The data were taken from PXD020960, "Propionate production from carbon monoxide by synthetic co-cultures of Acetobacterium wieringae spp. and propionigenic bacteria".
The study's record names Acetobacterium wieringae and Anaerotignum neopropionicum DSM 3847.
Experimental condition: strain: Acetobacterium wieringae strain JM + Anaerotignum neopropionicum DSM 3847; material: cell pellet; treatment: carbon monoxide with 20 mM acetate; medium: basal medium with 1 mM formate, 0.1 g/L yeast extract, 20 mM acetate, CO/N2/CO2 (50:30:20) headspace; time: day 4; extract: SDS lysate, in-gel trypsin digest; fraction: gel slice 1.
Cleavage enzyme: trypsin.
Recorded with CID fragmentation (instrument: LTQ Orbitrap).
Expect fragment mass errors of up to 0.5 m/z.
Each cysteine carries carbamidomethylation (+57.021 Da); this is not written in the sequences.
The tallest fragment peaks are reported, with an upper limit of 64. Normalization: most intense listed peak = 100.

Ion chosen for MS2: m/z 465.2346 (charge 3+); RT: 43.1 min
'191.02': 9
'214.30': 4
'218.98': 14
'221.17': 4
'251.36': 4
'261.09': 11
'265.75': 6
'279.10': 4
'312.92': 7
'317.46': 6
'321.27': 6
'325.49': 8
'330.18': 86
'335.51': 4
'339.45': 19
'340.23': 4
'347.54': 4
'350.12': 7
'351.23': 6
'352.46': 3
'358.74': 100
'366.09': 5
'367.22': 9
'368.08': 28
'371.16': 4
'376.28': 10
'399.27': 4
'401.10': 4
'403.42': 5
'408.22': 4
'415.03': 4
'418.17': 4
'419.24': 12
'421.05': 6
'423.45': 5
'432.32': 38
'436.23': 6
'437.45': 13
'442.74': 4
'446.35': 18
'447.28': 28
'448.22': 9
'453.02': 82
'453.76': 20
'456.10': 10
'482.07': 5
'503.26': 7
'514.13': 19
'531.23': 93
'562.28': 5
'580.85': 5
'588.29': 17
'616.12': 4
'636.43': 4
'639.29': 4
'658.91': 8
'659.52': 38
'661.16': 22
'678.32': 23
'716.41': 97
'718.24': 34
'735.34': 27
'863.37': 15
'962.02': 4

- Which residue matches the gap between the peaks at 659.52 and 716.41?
  The residue mass of glycine (G) is 57.02, which matches the gap of 56.89.

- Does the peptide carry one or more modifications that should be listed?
  No.

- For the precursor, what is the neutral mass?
  Taking the proton mass 1.00728 off the m/z and then multiplying by 3 gives 1392.682 Da.

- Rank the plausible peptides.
  1) AFVNVFGPWDNK: 99%

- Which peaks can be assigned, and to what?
  a2 at 191.02 | b2 at 218.98 | y2 at 261.09 | y5++ at 330.18 | b6++ at 339.45 | y6++ at 358.74 | b7++ at 368.08 | y3 at 376.28 | y7++ or b4 at 432.32 | b5-NH3 at 514.13 | b5 at 531.23 | y4 at 562.28 | y10++ at 588.29 | y5 at 659.52 | b6 at 678.32 | y6 at 716.41 | b7 at 735.34 | y7 at 863.37

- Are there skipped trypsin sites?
  Missed sites: 0.